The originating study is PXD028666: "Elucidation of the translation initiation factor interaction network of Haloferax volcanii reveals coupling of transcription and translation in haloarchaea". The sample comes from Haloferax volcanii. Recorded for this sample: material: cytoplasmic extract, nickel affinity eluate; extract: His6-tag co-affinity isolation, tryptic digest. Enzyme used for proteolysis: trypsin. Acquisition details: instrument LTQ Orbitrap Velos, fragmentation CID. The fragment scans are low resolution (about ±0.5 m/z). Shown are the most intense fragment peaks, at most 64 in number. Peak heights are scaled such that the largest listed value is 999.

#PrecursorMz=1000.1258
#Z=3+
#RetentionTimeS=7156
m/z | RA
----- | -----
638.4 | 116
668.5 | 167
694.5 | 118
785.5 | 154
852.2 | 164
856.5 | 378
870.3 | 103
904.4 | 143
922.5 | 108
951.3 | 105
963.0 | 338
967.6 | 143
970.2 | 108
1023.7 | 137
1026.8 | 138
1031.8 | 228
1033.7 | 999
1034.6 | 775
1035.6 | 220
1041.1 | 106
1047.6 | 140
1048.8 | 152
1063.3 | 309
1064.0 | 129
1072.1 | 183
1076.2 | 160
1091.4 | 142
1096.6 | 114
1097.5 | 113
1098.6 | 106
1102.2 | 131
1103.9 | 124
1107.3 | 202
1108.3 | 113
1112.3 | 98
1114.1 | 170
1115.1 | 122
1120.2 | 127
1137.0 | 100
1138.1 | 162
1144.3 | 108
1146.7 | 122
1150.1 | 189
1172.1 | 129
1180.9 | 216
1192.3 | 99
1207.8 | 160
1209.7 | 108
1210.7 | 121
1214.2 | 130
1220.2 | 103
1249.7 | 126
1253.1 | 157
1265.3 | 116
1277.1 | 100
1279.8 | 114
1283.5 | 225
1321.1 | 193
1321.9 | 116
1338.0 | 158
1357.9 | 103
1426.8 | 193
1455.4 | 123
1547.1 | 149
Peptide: GMTEEKDYDWTVSVEDGTVAFGSALYK
Certainty: 90%
Modified residues: none; Molecular formula: C133H196N30O47S; Mass error: -1.1 ppm; Share of listed intensity explained: 19%; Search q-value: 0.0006; Source protein: Elongation factor 2 (fusA, A0A558GC71); Residues: 181-207; Precursor neutral mass: 2997.356 Da; Order taken from the database: G1-V19, A24-Y26
Explained peaks: 638.4 is y6; 785.5 is y7; 856.5 is y8; 1072.1 is b19 2+; 1209.7 is b22 2+; 1253.1 is b23 2+; 1426.8 is b26 2+; 1210.7 is y12-H2O; 963.0 is b17-H2O 2+; 1063.3 is b19-H2O 2+